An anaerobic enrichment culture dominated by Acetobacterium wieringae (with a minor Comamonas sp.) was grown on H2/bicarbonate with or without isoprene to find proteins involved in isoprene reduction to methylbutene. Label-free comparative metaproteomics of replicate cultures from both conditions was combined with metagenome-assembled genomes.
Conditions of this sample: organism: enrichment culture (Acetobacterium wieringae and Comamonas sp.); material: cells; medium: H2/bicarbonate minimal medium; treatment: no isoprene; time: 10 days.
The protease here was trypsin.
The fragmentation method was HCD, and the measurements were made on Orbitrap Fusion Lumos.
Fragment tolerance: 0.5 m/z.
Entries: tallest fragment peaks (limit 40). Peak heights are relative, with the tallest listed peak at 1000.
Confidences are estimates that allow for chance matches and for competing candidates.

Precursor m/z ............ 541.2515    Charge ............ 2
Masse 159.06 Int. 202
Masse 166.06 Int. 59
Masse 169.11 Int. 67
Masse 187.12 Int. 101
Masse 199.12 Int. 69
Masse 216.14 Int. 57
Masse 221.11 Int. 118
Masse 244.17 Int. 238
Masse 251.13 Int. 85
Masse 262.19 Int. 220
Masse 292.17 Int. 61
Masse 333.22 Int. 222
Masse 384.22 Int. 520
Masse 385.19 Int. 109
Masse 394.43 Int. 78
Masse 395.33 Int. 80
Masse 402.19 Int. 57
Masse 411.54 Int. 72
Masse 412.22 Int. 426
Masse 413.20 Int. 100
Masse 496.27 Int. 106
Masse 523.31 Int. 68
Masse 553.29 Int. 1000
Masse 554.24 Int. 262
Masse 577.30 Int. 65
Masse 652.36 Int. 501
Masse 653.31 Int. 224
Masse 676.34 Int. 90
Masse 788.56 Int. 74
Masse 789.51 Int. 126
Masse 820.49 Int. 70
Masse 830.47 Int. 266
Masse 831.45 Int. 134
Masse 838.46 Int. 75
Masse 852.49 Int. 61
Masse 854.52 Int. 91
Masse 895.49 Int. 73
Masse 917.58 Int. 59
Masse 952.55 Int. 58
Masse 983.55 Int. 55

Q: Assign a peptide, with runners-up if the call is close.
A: EGGWVGYADK - 99%

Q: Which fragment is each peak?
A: 169.11 = b2-H2O | 187.12 = b2 | 216.14 = a3 | 244.17 = b3 | 262.19 = y2 | 333.22 = y3 | 402.19 = a4 | 412.22 = b4-H2O | 413.20 = b4-H2O M+1 | 496.27 = y4 | 553.29 = y5 | 554.24 = y5 M+1 | 652.36 = y6 | 653.31 = y6 M+1 | 838.46 = y7 | 895.49 = y8 | 952.55 = y9